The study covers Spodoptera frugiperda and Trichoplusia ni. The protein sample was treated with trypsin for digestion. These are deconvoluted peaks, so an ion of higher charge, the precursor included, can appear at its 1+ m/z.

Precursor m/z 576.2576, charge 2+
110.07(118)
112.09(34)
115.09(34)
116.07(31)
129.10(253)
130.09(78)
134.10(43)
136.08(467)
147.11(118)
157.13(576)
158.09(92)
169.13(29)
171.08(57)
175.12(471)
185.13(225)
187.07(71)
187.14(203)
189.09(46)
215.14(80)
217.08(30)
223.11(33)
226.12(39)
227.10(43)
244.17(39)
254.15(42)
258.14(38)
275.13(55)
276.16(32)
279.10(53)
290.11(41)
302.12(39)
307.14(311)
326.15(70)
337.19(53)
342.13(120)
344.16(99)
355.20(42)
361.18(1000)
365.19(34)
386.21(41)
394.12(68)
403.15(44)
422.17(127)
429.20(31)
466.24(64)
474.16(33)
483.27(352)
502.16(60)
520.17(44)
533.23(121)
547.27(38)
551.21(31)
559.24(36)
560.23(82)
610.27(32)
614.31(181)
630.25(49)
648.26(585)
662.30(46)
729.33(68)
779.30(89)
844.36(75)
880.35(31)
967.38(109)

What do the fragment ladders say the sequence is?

Precursor m/z 576.2576, charge 2+, neutral mass 1150.501 Da.

Series: y; read from: C-terminus; start: water plus a proton (19.018):
y1 147.11: +128.09 = K
y2 307.14: +160.03 = C(+57.02)
y3 422.17: +115.03 = D
y4 551.21: +129.04 = E
y5 648.26: +97.05 = P
y6 779.30: +131.04 = M
y7 880.35: +101.05 = T
y8 967.38: +87.03 = S
From the final y ion to the whole peptide (MH+): 184.13 = possibly A + L/I

Partial sequence: <184.13>STMPEDC(cam)K.

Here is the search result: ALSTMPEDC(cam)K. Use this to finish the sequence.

AL accounts for the 184.13 gap (calc. 184.121).
Total: 1150.500 Da calculated, 1150.501 Da from the precursor.

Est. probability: 0.99
Peaks accounted for: y5 (648.26); a2 (157.13); y2 (307.14); y1-H2O (129.10); b2 (185.13); y3 (422.17); internal PED (342.13); y1 (147.11); y8 (967.38); y6 (779.30); y1-NH3 (130.09); internal PEDC(cam) (502.16); y5-H2O (630.25); b4-H2O (355.20); b3-H2O (254.15); y2-NH3 (290.11); a3 (244.17); y7 (880.35); y4 (551.21)